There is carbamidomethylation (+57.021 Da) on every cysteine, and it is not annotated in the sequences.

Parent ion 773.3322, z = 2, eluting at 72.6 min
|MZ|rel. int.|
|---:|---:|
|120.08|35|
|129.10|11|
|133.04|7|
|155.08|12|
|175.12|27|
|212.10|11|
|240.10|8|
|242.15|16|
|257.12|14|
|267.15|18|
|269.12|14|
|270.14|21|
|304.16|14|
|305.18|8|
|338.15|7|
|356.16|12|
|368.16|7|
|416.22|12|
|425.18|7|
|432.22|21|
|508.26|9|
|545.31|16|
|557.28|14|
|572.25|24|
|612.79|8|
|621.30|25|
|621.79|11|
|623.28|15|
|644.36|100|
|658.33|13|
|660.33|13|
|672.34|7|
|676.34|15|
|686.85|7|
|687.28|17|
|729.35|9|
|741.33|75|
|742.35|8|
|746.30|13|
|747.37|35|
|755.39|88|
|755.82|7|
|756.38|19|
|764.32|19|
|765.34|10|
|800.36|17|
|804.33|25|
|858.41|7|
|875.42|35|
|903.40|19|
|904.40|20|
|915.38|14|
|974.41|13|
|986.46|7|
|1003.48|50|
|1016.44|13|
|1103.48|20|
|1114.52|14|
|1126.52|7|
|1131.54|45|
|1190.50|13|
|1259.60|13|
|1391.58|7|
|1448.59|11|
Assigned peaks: y1 (175.12) | y4 (572.25) | y5 (687.28) | y6 (800.36) | y7 (915.38) | y8 (1016.44) | y10 (1190.50) | y13 (1391.58) | y14 (1448.59) | b2 (155.08) | b3 (212.10) | b4 (269.12) | b5 (356.16) | b9 (746.30) | b11 (974.41) | y5-CH4SO (623.28) | b5-H2O (338.15) | p-CH4SO 2+ (741.33) | p-H2O 2+ (764.32)
Peptide call: PGGGSSSTDIDYM[+15.9949]SR
Posterior probability: 0.99
PTMs: oxidation on M13
Molecular formula: C61H96N18O27S
Monoisotopic mass: 1544.6413 Da
Mass error: +5.5 ppm
Share of listed intensity explained: 28%
Bond coverage: 11 of 14
Residues the ladder does not order: Y12-S14

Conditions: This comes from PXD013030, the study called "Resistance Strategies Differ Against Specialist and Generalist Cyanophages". Sample details: organism: Synechococcus; treatment: cyanophage infection. The protease here was trypsin. Fragmentation was carried out by HCD, with Q Exactive as the instrument.